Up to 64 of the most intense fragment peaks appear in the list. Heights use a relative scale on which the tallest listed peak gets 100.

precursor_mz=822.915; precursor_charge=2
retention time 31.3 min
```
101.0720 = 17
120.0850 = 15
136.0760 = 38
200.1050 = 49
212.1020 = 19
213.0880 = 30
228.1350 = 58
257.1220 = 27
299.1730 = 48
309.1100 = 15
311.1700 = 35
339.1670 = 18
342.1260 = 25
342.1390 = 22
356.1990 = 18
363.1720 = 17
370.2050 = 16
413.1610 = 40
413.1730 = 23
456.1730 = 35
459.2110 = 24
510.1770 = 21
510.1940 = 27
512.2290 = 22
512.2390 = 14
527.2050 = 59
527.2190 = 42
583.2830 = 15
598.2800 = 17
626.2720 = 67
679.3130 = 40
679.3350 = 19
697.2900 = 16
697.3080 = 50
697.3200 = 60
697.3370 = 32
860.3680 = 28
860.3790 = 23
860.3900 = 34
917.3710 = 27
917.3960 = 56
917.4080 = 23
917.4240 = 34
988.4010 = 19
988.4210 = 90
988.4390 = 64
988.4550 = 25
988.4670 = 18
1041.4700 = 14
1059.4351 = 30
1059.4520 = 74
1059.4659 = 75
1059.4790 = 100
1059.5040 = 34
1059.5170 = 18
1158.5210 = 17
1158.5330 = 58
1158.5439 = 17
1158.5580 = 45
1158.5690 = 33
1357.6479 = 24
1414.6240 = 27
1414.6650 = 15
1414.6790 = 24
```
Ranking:
* NPDEAVAYGAAVQAGVL (0.98)
Modified residues: none | Formula: C72H113N19O25 | Calculated mass: 1643.8155 Da | Share of listed intensity explained: 40% | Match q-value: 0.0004 | Source protein: Endoplasmic reticulum chaperone BiP (HSPA5, P11021) | Protein positions: 389-405 | Organism: Homo sapiens
Ions assigned: 1059.4790 [b11]; 626.2720 [b6]; 988.4390 [b10]; 697.3200 [b7]; 527.2050 [b5]; 228.1350 [int AGV]; 917.3960 [b9]; 200.1050 [int GAA]; 299.1730 [int AVQ]; 679.3130 [b7-H2O]; 136.0760 [imm(Y)]; 456.1730 [b4]; 1357.6479 [b14]; 860.3790 [b8]; 510.1770 [b5-NH3]; 212.1020 [b2]; 101.0720 [imm(Q)]; 598.2800 [a6]; 1158.5439 [b12]; 1414.6650 [b15]; 1041.4700 [b11-H2O]; 512.2390 [int PDEAV]

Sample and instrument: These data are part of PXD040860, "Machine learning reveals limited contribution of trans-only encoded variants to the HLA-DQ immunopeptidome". Sample: Homo sapiens. The sample: run type: fraction series; strain: IHW09090; material: HLA-homozygous B lymphoblastoid cells; medium: RPMI with 15% fetal bovine serum and sodium pyruvate; extract: HLA-DQ-bound peptides (SPVL3 antibody affinity eluate); fraction: RP-HPLC fraction 23. The peptides went into the measurement without being digested by a protease. Instrument of acquisition: TripleTOF 5600.